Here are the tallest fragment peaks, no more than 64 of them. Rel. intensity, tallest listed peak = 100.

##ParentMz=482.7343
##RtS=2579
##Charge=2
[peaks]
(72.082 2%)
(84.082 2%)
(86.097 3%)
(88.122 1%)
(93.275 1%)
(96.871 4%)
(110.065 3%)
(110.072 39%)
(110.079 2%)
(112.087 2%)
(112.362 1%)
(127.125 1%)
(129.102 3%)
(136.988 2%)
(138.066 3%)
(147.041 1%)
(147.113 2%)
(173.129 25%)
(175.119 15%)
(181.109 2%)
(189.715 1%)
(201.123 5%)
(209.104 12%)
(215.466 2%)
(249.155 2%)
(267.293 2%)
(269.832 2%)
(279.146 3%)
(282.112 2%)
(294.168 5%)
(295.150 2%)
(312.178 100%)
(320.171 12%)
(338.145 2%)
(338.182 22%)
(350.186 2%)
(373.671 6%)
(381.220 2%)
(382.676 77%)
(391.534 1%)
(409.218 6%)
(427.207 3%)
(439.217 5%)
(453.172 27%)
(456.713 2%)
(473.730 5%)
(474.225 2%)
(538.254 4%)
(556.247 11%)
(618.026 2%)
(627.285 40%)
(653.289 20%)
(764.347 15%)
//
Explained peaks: 175.12 = y1, 312.18 = y2, 427.21 = y3, 556.25 = y4, 627.29 = y5, 764.35 = y6, 382.68 = y6^2, 439.22 = y7^2, 201.12 = b2, 338.18 = b3, 409.22 = b4, 653.29 = b6, 294.17 = y2-H2O, 295.15 = y2-NH3, 373.67 = y6-H2O^2, 320.17 = b3-H2O, 173.13 = a2, 473.73 = parent-H2O^2, 474.23 = parent-NH3^2, 181.11 = internal-HA-CO, 209.10 = internal-HA, 338.15 = internal-HAE, 453.17 = internal-HAED, 86.10 = imm. L/I, 110.07 = imm. H, 112.09 = imm. R-NH3
Proposed sequence: SIHAEDHR
Reliability: confident
Close rivals: none
Modified residues: none
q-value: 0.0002
Protein match: RNA polymerase-associated protein CTR9 (CTR9, P89105)
Residues: 167-174
Organism: Saccharomyces cerevisiae
Residues whose order the peaks leave open: none

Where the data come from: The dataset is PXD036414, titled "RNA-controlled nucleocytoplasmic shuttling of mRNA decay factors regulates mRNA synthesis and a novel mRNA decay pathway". organism=Saccharomyces cerevisiae. The sample: treatment: anti-FLAG pull-down (bait Xrn1-FLAG); extract: SDS-PAGE in-gel tryptic digest. Digestion was done with trypsin. Instrument = Q Exactive; fragmentation = HCD.